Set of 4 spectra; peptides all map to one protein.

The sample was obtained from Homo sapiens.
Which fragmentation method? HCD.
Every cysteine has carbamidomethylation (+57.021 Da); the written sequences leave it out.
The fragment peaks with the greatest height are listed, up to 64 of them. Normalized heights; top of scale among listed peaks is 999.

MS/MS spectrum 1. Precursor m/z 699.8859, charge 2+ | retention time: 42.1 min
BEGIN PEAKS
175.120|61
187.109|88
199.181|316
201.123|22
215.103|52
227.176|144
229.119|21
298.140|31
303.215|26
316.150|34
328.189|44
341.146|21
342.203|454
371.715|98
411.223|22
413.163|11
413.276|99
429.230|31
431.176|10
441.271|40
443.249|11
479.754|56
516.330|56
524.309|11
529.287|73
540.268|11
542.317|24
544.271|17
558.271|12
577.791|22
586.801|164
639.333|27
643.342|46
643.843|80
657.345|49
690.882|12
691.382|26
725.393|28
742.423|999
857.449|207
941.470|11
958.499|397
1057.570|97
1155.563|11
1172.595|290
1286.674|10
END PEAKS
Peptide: LLDVTDPENVKR (99%)
Peaks accounted for:
742.42  y6
342.20  b3
958.50  y8
199.18  a2
1172.60  y10
857.45  y7
586.80  y10++
227.18  b2
413.28  a4
371.72  y6++
1057.57  y9
187.11  int DV-CO
529.29  y9++
175.12  y1
516.33  y4
479.75  y8++
215.10  int DV
657.35  b6
643.34  y11++
328.19  int LDV
441.27  b4
316.15  int DVT
298.14  int DVT-H2O
429.23  y7++
725.39  y6-NH3
639.33  b6-H2O
303.22  y2
542.32  b5
577.79  y10-H2O++
201.12  int VT
229.12  int LD
341.15  int PEN
690.88  prec-H2O++
1155.56  y10-NH3
524.31  b5-H2O
941.47  y8-NH3
431.18  int DVTD

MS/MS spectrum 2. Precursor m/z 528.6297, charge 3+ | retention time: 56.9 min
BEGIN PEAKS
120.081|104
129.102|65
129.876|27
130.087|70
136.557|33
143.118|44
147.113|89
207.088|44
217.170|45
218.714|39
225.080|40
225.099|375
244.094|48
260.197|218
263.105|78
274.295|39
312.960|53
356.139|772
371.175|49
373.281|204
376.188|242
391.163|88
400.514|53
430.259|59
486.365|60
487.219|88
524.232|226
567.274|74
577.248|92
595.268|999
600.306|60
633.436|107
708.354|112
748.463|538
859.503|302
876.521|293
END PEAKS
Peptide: SHMPAALQDFLLLK (99%)
Peaks accounted for:
595.27  b6
356.14  b3
748.46  y6
225.10  b2
859.50  y7-NH3
876.52  y7
376.19  int DFL
524.23  b5
260.20  y2
373.28  y3
708.35  b7
633.44  y5
120.08  immonium F
147.11  y1
391.16  int QDF
263.11  int DF
567.27  a6
130.09  y1-NH3
129.10  y1-H2O
486.37  y4
371.18  int MPAA
244.09  int QD
207.09  b2-H2O

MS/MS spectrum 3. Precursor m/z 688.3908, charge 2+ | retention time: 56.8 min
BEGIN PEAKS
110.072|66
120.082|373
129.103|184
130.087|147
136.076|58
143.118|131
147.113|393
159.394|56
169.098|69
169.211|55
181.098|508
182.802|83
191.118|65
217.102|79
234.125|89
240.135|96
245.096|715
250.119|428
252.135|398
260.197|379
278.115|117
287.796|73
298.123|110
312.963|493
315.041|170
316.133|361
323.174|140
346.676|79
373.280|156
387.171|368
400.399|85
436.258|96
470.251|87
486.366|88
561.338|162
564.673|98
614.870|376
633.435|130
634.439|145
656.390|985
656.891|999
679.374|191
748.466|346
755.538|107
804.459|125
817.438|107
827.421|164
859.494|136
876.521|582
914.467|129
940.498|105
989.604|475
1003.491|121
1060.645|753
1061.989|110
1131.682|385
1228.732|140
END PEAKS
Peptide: M[+15.9949]PAALQDFLLLK (99%)
Peaks accounted for:
656.89  prec-CH4SO++ M+1
656.39  prec-CH4SO++
1060.65  y9
245.10  b2
876.52  y7
181.10  b2-CH4SO
989.60  y8
252.14  b3-CH4SO
147.11  y1
1131.68  y10
260.20  y2
614.87  y11++
120.08  immonium F
387.17  b4
316.13  b3
748.47  y6
129.10  y1-H2O
373.28  y3
130.09  y1-NH3
323.17  b4-CH4SO
1228.73  y11
859.49  y7-NH3
633.44  y5
1003.49  b9
298.12  b3-H2O
436.26  b5-CH4SO
240.14  int PAA
486.37  y4
217.10  a2
169.10  int PA

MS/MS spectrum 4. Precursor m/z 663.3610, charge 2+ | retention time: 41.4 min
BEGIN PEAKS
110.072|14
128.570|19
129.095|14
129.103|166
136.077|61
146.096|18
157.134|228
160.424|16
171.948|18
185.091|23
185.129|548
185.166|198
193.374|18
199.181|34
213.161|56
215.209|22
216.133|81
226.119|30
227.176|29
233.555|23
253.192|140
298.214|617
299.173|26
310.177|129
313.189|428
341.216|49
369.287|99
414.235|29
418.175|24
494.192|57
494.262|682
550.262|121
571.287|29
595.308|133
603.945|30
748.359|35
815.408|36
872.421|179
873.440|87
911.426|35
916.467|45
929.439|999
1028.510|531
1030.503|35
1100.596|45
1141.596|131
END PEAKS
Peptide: LAIVGGGYTPSKY (99%)
Peaks accounted for:
929.44  y9
494.26  y4
298.21  b3
185.13  b2
1028.51  y10
313.19  int PSK
157.13  a2
185.17  int IV-CO
872.42  y8
595.31  y5
1141.60  y11
310.18  y2
136.08  immonium Y
213.16  int IV
911.43  y9-H2O
414.24  int TPSK
185.09  int PS

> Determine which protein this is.
Dehydrogenase/reductase SDR family member 9 (DHRS9, Q9BPW9).

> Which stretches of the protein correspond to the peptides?
LLDVTDPENVKR (81-92), LAIVGGGYTPSKY (169-181), SHMPAALQDFLLLK (295-308), MPAALQDFLLLK (297-308).

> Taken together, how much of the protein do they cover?
The covered part amounts to 39 of 319 residues (12%).